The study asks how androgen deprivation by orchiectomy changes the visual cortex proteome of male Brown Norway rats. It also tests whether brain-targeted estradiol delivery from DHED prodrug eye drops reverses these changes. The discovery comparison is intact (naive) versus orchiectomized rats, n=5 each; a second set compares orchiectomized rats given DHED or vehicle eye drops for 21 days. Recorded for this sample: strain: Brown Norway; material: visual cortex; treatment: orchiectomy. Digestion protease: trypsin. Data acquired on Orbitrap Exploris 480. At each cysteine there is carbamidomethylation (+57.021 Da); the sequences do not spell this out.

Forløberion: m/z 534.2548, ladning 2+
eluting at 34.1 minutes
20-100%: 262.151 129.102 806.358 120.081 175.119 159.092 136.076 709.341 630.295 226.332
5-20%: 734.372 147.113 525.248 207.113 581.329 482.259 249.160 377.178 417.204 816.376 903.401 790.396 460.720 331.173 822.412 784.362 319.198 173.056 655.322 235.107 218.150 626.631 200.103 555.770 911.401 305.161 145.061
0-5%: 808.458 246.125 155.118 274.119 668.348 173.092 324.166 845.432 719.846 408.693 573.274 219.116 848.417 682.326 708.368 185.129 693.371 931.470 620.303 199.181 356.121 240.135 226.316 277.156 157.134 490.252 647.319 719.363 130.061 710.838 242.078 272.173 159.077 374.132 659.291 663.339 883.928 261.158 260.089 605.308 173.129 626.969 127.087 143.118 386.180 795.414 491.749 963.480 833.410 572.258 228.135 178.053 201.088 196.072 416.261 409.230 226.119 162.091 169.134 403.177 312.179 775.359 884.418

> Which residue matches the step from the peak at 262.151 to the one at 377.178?
The spacing comes out at 115.027. That corresponds to aspartate (D), residue mass 115.027.

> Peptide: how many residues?
The peptide is 9 residues long.

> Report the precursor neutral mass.
From (m/z − 1.00728) × 2 we get 1066.495 Da.

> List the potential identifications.
FSWGGRDSR
Reliability: very high

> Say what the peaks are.
  175.12 y1
  262.15 y2
  377.18 y3
  647.32 y6
  324.17 y6^2+
  417.20 y7^2+
  460.72 y8^2+
  235.11 b2
  806.36 b7
  573.27 y5-NH3
  630.30 y6-NH3
  816.38 y7-NH3
  408.69 y7-NH3^2+
  903.40 y8-NH3
  403.18 b3-H2O
  207.11 a2
  525.25 precursor-H2O^2+
  246.13 internal-SW-CO
  274.12 internal-SW
  386.18 internal-GGRD
  120.08 imm. F
  159.09 imm. W

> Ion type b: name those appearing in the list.
b2 and b7.